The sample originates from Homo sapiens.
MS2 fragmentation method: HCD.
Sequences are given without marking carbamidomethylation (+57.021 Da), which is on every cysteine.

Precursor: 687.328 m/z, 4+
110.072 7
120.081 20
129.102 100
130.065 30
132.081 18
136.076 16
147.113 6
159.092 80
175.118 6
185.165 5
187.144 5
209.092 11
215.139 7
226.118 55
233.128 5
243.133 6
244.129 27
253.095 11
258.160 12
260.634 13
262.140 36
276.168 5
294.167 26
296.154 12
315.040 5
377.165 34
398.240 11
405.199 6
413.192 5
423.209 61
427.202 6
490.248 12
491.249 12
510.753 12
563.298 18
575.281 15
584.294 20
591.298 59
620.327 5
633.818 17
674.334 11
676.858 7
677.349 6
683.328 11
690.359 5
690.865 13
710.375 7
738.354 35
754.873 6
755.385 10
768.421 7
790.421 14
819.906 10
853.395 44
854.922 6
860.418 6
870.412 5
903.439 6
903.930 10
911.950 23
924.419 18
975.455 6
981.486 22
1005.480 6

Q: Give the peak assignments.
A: y_2 (262.140), y_3 (377.165), y_4 (490.248), y_7 (924.419), b_2 (294.167), b_3 (423.209), b_4^2 (260.634), b_5 (591.298), b_5^2 (296.154), b_6 (738.354), b_7 (853.395), b_7^2 (427.202), b_8 (981.486), b_8^2 (491.249), b_9^2 (584.294), b_10^2 (633.818), b_11^2 (690.359), b_12^2 (754.873), b_14^2 (854.922), b_15^2 (911.950), y_2-H2O (244.129), y_6-CH4SO (674.334), y_7-CH4SO (860.418), b_3-H2O (405.199), b_9-H2O^2 (575.281), b_15-NH3^2 (903.439), a_6 (710.375), int TL-CO (187.144), int TL (215.139), int IE (243.133), immonium H (110.072), immonium F (120.081), immonium W (159.092)

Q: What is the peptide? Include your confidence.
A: RHEPAFDKWVIEEANWM[Oxidation]TLDKD
Chance of being right: 0.99

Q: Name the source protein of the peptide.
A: Glycine N-methyltransferase (GNMT, Q14749), residues 103 to 124.

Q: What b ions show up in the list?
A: b2, b3, b4, b5, b6, b7, b8, b9, b10, b11, b12, b14 and b15.